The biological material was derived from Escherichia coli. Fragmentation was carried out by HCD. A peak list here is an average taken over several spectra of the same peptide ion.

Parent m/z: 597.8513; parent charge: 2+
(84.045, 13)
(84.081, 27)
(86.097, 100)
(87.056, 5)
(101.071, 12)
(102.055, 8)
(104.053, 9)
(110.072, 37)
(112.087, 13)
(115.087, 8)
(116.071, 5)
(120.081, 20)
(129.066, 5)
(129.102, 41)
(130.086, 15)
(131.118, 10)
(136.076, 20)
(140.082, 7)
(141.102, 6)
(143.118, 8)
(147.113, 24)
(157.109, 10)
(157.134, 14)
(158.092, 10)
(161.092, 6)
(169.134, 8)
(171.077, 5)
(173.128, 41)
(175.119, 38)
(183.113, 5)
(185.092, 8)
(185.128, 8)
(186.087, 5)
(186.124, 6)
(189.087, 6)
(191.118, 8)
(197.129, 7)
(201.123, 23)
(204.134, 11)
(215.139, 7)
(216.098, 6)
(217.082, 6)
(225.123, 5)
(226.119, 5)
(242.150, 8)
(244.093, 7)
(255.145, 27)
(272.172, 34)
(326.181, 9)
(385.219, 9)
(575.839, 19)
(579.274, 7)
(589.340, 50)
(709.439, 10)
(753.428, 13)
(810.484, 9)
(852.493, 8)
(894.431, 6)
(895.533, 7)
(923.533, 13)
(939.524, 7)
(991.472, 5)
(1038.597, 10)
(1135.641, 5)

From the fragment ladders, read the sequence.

The precursor is at m/z 597.8513, its charge is 2+, and its neutral mass is 1193.688 Da.

y series, read from the C-terminus, starting from water plus a proton (19.018):
y1 175.119: +156.101 = R
y2 272.172: +97.053 = P
y 709.439: +437.267 = an open gap
y 810.484: +101.045 = T
y 939.524: +129.040 = E
y 1038.597: +99.073 = V
Interval from the last y ion to the full peptide (MH+): 156.10 = R

We read the b series from the N-terminus, starting from a proton (1.007):
b 385.219: +384.212 = an open gap
b 753.428: +368.209 = an open gap
b 852.493: +99.065 = V
b 923.533: +71.040 = A
From the last b ion to the whole peptide (MH+ - H2O): 253.15 = a gap that fits P + R (order open)

The complement of y 709.439 lies 267.16 from b 753.428: an open gap

The steps fix RVET[267.16]VAPR, where a mass stands for residues that they leave open.

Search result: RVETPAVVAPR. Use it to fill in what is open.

267.16: PAV, 267.158 by calculation
Peptide mass: 1193.688 Da (calculated).

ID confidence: 0.99
Assignments: 84.05 (Imm-E-18), 102.06 (Imm-E), 112.09 (Imm-R-17), 157.11 (y1-18), 158.09 (y1-17), 175.12 (y1), 255.15 (y2-17), 272.17 (y2), 326.18 (y3-17), 385.22 (b3), 589.34 (parent-17^2), 709.44 (y7), 753.43 (b7), 810.48 (y8), 852.49 (b8), 895.53 (a9), 923.53 (b9), 939.52 (y9), 1038.60 (y10)